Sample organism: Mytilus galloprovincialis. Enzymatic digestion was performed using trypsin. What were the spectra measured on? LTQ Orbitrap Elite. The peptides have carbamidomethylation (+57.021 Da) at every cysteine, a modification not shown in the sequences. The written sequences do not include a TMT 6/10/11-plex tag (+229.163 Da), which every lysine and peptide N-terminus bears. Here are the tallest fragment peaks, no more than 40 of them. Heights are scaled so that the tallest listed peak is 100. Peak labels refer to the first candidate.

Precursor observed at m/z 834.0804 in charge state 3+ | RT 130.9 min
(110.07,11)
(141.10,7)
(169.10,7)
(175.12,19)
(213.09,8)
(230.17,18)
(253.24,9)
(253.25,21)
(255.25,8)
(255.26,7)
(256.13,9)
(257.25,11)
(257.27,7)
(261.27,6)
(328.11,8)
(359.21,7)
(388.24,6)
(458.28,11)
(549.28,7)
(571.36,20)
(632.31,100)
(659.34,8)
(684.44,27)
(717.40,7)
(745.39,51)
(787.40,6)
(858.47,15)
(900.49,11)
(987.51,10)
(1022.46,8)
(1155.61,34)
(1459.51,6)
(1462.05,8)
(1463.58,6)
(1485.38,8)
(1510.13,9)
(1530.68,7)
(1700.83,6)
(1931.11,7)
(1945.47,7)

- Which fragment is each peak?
  175.12 = y1 +R | 659.34 = y5 | 787.40 = y6 +Q | 900.49 = y7 +L | 987.51 = y8 +S | 1155.61 = y10 +PA | 388.24 = b2 +SA | 632.31 = b4 +ED | 745.39 = b5 +I | 858.47 = b6 +I | 717.40 = a5 | 141.10 = int(PA-CO) | 169.10 = int(PA) | 256.13 = int(PAS) | 230.17 = tag ion

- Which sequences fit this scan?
  SAEDIIQDDEPASLQQQIDR [secure, 99%]

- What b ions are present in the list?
  b2, b4, b5 and b6.